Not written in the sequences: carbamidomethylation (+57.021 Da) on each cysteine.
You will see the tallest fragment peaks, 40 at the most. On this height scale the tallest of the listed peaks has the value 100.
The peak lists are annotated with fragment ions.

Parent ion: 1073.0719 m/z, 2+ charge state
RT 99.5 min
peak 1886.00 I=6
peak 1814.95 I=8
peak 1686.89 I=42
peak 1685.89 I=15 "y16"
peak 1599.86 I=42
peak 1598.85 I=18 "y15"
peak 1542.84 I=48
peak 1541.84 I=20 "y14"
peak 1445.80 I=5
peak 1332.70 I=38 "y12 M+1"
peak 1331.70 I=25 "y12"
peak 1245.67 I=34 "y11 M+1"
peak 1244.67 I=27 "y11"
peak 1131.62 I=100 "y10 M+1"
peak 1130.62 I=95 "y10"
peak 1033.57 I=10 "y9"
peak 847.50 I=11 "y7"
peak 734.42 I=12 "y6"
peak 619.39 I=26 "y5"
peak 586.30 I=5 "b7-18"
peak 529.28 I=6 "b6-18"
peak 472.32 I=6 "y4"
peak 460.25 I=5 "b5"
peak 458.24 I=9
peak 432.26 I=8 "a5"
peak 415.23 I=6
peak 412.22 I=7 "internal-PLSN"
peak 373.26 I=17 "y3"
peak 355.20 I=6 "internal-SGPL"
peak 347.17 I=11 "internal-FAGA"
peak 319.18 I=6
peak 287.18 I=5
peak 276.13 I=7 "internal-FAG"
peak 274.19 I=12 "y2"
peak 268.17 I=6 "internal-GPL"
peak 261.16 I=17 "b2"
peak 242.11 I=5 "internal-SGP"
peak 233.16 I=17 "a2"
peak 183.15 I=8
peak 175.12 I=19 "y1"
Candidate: LFAGASGPLSNPGEIDFVVVR, 0.99
Modifications: none
Calculated monoisotopic mass: 2144.1266 Da
Precursor error: +1.2 ppm
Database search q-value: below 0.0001

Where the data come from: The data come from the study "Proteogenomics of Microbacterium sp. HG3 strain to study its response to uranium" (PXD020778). Organism: Microbacterium sp. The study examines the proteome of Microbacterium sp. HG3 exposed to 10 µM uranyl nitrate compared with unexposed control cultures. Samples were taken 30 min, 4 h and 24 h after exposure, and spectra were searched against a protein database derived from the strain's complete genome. Cleaved with trypsin. The mass spectrometer used for acquisition was Q Exactive HF.